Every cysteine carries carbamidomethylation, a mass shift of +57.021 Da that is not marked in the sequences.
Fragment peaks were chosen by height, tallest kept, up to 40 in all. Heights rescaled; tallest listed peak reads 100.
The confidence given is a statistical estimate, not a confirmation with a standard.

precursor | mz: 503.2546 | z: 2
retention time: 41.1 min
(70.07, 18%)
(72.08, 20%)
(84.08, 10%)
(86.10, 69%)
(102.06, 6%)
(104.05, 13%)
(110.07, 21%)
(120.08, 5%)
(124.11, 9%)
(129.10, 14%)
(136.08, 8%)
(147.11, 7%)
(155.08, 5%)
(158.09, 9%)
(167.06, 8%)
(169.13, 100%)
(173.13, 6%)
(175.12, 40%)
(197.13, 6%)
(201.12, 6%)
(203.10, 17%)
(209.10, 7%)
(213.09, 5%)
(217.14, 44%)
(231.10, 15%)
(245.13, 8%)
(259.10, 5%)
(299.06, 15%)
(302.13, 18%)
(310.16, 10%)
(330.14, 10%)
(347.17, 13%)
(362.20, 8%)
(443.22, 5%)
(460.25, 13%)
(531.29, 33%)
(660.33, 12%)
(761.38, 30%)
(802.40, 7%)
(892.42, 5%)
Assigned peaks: y1 (175.12) | y3 (347.17) | y4 (460.25) | y5 (531.29) | y6 (660.33) | y7 (761.38) | y8 (892.42) | b2 (245.13) | y1-NH3 (158.09) | y3-NH3 (330.14) | y4-NH3 (443.22) | a2 (217.14) | internal TE-CO (203.10) | internal TE-H2O (213.09) | internal TE (231.10) | internal TEA (302.13) | imm. L/I (86.10) | imm. E (102.06) | imm. M (104.05)
Suggested sequence: LMTEAIGDR
Estimated confidence: 99%
Other possibilities: -
Elemental formula: C41H72N12O15S
Calculated monoisotopic mass: 1004.4961 Da
Error: -1.4 ppm
Explained intensity: 55%
Protein's organism: Saccharomyces cerevisiae
Measured neutral mass: 1004.495 Da

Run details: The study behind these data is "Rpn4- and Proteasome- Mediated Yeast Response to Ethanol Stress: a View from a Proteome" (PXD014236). Organism of origin: Saccharomyces cerevisiae. Sample details: medium: YPD. Cleavage enzyme: trypsin. Spectrometer: Q Exactive HF.